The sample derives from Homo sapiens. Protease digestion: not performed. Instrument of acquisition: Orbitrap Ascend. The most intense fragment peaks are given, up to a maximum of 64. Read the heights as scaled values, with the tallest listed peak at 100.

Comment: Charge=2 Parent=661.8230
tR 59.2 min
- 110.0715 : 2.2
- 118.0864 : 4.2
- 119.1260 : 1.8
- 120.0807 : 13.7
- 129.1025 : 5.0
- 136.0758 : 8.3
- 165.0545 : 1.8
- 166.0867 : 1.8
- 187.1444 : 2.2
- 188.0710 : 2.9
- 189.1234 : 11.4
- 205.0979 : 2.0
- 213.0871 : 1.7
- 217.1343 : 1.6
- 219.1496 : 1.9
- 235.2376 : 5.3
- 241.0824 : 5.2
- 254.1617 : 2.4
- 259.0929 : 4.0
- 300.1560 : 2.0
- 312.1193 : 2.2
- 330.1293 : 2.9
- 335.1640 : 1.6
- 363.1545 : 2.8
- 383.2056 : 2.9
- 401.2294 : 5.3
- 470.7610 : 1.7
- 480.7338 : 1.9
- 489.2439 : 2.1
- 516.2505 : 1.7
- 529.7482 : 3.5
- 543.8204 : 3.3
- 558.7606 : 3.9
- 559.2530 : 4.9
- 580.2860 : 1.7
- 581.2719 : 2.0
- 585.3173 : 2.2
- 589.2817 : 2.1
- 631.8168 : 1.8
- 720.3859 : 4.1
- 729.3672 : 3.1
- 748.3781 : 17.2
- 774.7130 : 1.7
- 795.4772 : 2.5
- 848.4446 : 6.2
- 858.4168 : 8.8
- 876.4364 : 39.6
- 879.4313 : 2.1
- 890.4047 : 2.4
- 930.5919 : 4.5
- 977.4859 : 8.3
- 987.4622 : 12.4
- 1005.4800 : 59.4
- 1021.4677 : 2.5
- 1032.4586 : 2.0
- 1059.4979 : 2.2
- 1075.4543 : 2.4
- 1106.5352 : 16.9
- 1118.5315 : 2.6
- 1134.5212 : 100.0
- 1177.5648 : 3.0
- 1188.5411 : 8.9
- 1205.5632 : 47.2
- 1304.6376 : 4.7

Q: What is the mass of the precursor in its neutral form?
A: Neutral mass = 2 × (m/z − 1.00728) = 1321.631 Da.

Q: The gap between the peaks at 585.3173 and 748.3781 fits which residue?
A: For a gap of 163.0608, the match is tyrosine (Y), with residue mass 163.0633.

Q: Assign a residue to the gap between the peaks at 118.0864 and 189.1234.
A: They sit 71.0370 apart, and that matches alanine (A) (residue mass 71.0371).

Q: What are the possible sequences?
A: FPRPSYQEEAV [0.99]

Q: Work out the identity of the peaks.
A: 118.0864: y1, 120.0807: F immonium, 136.0758: Y immonium, 189.1234: y2, 217.1343: a2, 241.0824: EE-18 internal, 254.1617: PR internal, 259.0929: EE internal, 300.1560: y3-18, 312.1193: EEA-18 internal, 330.1293: EEA internal, 401.2294: b3, 558.7606: b9-18^2, 559.2530: b9-17^2, 585.3173: b5, 720.3859: a6, 729.3672: PRPSYQ internal, 748.3781: b6, 848.4446: a7, 876.4364: b7, 977.4859: a8, 987.4622: b8-18, 1005.4800: b8, 1134.5212: b9, 1177.5648: a10, 1188.5411: b10-17, 1205.5632: b10

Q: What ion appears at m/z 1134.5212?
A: Assignment for m/z 1134.5212: b9, i.e. the first 9 residues (FPRPSYQEE), charge 1+.